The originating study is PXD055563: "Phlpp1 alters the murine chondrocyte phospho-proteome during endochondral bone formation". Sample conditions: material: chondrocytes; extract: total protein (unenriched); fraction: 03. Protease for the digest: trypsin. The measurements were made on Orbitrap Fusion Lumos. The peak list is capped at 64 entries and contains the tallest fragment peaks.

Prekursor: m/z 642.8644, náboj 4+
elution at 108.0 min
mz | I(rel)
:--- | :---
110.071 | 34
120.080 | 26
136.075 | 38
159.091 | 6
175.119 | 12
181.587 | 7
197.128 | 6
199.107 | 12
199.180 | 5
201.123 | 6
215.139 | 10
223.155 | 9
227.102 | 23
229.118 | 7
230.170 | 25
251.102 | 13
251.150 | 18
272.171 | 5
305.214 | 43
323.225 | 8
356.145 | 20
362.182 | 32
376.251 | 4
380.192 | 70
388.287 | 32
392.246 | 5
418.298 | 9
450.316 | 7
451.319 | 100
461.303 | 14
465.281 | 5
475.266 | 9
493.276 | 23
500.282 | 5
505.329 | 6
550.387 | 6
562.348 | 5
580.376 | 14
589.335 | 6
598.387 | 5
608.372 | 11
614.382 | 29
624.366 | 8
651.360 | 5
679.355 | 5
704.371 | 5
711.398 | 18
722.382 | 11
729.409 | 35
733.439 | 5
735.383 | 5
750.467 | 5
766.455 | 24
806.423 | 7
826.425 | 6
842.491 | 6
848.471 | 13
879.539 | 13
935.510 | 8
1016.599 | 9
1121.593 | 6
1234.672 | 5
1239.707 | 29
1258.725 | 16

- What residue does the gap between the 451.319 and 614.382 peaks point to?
  A residue mass of 163.063, that of tyrosine (Y), matches the observed gap of 163.063.

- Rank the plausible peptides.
  EIHLWFK[TMTpro]PEELIDYK[TMTpro] (prob. 99%)

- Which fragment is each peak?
  451.319	y1
380.192	b3
305.214	intact tag
136.075	imm(Y)
729.409	y3
110.071	imm(H)
362.182	b3-H2O
614.382	y2
120.080	imm(F)
766.455	WFK[TMTpro] internal
227.102	PE internal
493.276	b4
356.145	PEE internal
711.398	y3-H2O
251.150	IH internal
1258.725	b7
580.376	FK[TMTpro] internal
879.539	LWFK[TMTpro] internal
199.107	PE-CO internal
215.139	a2
223.155	IH-CO internal
475.266	b4-H2O
229.118	ID internal
826.425	b6
201.123	ID-CO internal
159.091	imm(W)
842.491	y4
679.355	b5
465.281	a4
651.360	a5

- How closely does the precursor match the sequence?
  Theory gives m/z 642.8644; the error is then 0.0 ppm.

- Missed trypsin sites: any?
  The peptide contains none.

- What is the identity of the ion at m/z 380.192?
  Peak m/z 380.192 -> b3: the first 3 residues (EIH), charge 1+.

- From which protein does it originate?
  Nucleoside diphosphate kinase B (Nme2, Q01768), residues 129 to 143; the same sequence is also encoded elsewhere (other genes: 1).